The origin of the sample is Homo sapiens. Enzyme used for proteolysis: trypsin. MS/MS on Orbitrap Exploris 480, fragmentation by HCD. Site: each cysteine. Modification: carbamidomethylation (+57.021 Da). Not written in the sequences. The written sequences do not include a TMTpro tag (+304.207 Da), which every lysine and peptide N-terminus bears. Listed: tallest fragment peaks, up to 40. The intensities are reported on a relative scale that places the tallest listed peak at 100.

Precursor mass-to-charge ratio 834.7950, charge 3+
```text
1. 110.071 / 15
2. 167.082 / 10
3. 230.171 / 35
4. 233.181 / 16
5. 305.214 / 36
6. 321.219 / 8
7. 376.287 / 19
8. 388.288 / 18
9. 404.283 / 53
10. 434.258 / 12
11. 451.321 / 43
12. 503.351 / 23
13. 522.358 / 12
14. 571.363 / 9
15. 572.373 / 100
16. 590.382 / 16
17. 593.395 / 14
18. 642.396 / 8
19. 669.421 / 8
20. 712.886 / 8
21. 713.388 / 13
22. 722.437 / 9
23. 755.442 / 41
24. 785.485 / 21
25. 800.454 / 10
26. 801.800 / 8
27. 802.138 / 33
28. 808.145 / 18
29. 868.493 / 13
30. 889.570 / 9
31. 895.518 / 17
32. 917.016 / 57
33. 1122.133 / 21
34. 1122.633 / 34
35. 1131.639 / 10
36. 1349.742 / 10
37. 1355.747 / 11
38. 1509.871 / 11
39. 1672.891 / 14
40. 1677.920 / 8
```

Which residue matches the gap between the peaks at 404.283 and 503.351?
Gap of 99.068 observed, consistent with residue mass 99.068 for valine (V).

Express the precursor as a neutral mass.
It is 2501.363 Da, since (m/z − 1.00728) × 3 gives that value.

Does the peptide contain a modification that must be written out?
Yes. To be listed: phosphorylation on S3.

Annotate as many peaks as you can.
tag ion (305.214), a1 (376.287), b1 (404.283), y1 (451.321), b2 (503.351), y2 (522.358), b3-H3PO4 (572.373), y3 (593.395), y6(2+) (642.396), b4-H3PO4 (669.421), y4 (722.437), y8(2+) (755.442), precursor-H3PO4(3+) (802.138), y10(2+) (868.493), b6-H3PO4 (895.518), y11(2+) (917.016), y8 (1509.871)

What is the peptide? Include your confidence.
VVS[Phospho]PPEPEKEEAAK (confidence 99%)

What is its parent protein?
Cell cycle and apoptosis regulator protein 2 (CCAR2, Q8N163), residues 567 to 580.

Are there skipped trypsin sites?
missed=1; after K9.